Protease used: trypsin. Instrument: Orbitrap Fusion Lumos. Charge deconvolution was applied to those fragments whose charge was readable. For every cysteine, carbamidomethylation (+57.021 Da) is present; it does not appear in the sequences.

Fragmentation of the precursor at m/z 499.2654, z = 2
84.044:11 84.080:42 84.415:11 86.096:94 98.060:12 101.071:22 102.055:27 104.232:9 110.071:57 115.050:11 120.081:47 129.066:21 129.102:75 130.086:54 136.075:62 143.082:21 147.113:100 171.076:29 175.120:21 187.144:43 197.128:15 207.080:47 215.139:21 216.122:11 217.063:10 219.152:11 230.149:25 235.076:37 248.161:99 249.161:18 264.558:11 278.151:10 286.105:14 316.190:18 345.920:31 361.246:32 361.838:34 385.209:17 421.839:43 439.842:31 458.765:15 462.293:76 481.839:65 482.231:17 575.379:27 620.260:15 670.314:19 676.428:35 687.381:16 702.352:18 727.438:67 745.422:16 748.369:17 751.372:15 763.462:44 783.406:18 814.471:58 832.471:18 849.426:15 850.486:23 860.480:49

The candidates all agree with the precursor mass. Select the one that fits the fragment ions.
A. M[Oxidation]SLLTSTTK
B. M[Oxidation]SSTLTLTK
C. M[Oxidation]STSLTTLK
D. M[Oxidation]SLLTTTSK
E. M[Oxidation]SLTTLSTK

Which one? B, M[Oxidation]SSTLTLTK.

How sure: 0.99
Peaks accounted for:
imm. K-NH3	84.080
imm. L/I	86.096
y_1-H2O	129.102
y_1-NH3	130.086
y_1	147.113
b_2-CH4SO	171.076
a_2	207.080
b_2-H2O	217.063
y_2-H2O	230.149
b_2	235.076
y_2	248.161
int(TLT)	316.190
y_3	361.246
y_4	462.293
y_5	575.379
y_6	676.428
y_7	763.462
y_8	850.486